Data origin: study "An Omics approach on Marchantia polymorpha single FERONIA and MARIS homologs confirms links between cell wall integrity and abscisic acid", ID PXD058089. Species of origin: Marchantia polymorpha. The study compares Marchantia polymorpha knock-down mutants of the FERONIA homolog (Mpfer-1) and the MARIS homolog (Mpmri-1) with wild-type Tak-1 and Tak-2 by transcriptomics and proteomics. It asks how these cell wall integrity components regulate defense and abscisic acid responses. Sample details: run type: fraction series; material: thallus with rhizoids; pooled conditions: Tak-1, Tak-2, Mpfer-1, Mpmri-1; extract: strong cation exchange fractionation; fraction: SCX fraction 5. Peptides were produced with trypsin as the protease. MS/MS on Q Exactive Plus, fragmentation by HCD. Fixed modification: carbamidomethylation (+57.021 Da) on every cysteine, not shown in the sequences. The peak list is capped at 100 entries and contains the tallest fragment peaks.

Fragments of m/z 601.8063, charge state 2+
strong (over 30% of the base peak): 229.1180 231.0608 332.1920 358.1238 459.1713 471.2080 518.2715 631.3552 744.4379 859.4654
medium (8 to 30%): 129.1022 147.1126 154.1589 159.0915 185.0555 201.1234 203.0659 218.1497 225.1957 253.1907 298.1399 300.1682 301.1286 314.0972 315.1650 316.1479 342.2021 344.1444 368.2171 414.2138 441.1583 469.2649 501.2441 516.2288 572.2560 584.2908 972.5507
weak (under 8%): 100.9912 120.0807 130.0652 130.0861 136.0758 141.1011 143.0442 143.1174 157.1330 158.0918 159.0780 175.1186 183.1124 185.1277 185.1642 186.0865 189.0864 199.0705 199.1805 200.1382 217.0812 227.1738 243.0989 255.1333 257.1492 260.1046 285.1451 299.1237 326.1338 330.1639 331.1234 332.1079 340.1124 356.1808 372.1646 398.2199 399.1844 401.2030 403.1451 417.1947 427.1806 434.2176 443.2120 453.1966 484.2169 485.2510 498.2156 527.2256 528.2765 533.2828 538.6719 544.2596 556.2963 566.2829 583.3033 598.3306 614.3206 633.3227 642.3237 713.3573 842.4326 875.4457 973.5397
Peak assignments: y1 = 147.1126, y2 = 218.1497, y3 = 332.1920, y4 = 518.2715, y5 = 631.3552, y6 = 744.4379, y7 = 859.4654, y8 = 972.5507, b2 = 231.0608, b3 = 344.1444, b4 = 459.1713, b5 = 572.2560, y1-18 = 129.1022, y1-17 = 130.0861, y2-18 = 200.1382, y2-17 = 201.1234, y3-17 = 315.1650, y4-17 = 501.2441, y7-17 = 842.4326, b3-18 = 326.1338, b4-18 = 441.1583, a2 = 203.0659, a3 = 316.1479, a5 = 544.2596, internal-NA-28 = 158.0918, internal-NA = 186.0865, internal-IL-28 = 199.1805, internal-IL = 227.1738, internal-DI = 229.1180, internal-LW = 300.1682, internal-WN = 301.1286, internal-IDI = 342.2021, internal-WNA = 372.1646, internal-LWN = 414.2138, internal-LWNA = 485.2510, imm W = 159.0915
Ranked matches:
* DDIDILWNAK: 99%
Modifications: none
Molecular formula: C54H83N13O18
Precursor mass error: +0.1 ppm
Share of listed intensity explained: 64%
Bond coverage: 8 of 9
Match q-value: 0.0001
Neutral mass: 1201.598 Da
Stretches of unproven order: none